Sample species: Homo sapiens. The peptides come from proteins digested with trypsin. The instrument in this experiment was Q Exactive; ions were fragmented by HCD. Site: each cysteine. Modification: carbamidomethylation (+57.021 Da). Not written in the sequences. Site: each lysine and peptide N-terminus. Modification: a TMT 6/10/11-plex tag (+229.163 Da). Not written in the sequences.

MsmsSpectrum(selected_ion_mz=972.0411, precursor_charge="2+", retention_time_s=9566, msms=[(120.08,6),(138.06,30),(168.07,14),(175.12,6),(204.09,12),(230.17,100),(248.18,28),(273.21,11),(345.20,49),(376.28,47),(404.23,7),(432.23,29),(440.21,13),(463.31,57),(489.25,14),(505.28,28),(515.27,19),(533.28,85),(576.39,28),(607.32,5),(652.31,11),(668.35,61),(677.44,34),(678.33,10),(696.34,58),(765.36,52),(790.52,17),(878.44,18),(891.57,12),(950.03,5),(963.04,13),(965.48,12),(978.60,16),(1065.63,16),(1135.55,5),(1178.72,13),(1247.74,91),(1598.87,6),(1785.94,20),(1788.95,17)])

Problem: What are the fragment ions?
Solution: y1 = 376.28, y2 = 463.31, y3 = 576.39, y4 = 677.44, y5 = 790.52, y6 = 891.57, y7 = 978.60, y8 = 1065.63, y9 = 1178.72, y10 = 1247.74, y13 = 1598.87, b1 = 345.20, b2 = 432.23, b3 = 533.28, b4 = 696.34, b5 = 765.36, b6 = 878.44, b7 = 965.48, b3-H2O = 515.27, b4-H2O = 678.33, b9-H2O = 1135.55, a2 = 404.23, a3 = 505.28, a4 = 668.35, parent-H2O 2+ = 963.04, cleaved tag = 230.17

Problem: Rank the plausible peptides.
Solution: DSTYS(-h2o)LSSTLTLSK (prob. 0.90)

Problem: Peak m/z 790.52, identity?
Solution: m/z 790.52 is labelled y5, which refers to the last 5 residues (LTLSK), charge 1+.